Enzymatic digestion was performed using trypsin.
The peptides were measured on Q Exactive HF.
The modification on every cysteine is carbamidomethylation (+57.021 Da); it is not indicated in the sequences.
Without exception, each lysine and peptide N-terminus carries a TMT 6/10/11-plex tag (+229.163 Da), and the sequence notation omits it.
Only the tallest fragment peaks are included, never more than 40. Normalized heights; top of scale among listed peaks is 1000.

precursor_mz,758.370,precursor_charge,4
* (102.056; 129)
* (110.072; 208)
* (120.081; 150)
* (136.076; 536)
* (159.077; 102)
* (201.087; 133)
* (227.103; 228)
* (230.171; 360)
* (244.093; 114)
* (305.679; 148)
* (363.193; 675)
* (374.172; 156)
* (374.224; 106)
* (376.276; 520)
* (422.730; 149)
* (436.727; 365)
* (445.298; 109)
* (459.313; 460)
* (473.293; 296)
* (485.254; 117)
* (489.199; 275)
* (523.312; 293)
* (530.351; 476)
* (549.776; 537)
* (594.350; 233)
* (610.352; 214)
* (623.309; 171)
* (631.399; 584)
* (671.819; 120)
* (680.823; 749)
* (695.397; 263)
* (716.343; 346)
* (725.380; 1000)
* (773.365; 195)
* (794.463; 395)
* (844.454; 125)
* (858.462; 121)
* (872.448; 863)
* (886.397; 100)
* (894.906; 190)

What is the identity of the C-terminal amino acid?
K (lysine).

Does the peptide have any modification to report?
Yes, the peptide carries oxidation on M22.

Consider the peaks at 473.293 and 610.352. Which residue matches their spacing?
The residue matching the gap of 137.059 is histidine (H), residue mass 137.059.

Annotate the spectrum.
y1 +K 376.28, y2 +M(ox) 523.31, y3 +A 594.35, y4 +T 695.40, y5 +Y 858.46, b2 +GS 374.22, b3 +V 473.29, b4 +H 610.35, b4^2 305.68, b5 +D 725.38, b5^2 363.19, b6 +F 872.45, b6^2 436.73, b7^2 +P 485.25, b8^2 +E 549.78, b9^2 +F 623.31, b10^2 +D 680.82, b11^2 +A 716.34, b12^2 +N 773.37, b14^2 +QD 894.91, y2-CH4SO 459.31, y3-CH4SO 530.35, y4-CH4SO 631.40, y5-CH4SO 794.46, b10-H2O^2 671.82, b14-NH3^2 886.40, a3 445.30, a6 844.45, AE internal 201.09, PE internal 227.10, QD internal 244.09, FPE internal 374.17, DFPE internal 489.20, Imm-E 102.06, Imm-H 110.07, Imm-F 120.08, Imm-Y 136.08, whole tag 230.17

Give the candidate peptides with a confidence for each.
1) GSVHDFPEFDANQDAEALYTAM(ox)K - very high

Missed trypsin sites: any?
No site was missed.